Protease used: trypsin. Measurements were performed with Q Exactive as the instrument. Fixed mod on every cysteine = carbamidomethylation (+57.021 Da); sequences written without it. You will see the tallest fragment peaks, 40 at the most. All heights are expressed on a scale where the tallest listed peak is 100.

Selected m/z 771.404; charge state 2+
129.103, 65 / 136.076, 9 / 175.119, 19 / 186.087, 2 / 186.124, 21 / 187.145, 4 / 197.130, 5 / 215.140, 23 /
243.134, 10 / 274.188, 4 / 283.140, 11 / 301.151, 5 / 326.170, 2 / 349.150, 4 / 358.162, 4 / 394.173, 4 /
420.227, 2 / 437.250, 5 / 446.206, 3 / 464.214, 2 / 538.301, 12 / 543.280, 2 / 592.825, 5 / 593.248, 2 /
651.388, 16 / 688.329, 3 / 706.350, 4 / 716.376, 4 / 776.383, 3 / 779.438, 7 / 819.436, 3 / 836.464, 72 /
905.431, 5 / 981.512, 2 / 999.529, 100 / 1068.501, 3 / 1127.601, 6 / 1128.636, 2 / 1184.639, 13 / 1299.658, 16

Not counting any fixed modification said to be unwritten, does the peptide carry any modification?
No modification to report.

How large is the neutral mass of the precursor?
With 1.00728 as the proton mass, (m/z − 1.00728) × 2 = 1540.793 Da.

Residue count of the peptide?
Length: 13 residues.

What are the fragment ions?
imm(Y) 136.076, y1 175.119, internal-GQ 186.087, internal-GK 186.124, a2 215.140, b2 243.134, y2 274.188, internal-DGK 301.151, internal-YGQ 349.150, b3 358.162, y3-NH3 420.227, y3 437.250, b8^2 446.206, internal-DGKY 464.214, y4 538.301, b5 543.280, y10^2 592.825, y5 651.388, b6-H2O 688.329, b6 706.350, y6 779.438, y7-NH3 819.436, y7 836.464, y8-H2O 981.512, y8 999.529, y9 1127.601, y10 1184.639, y11 1299.658

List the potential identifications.
LEDGKYGQLTYVR 99%

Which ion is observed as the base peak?
Peak at m/z 999.529, assigned y8: the last 8 residues (YGQLTYVR), charge 1+.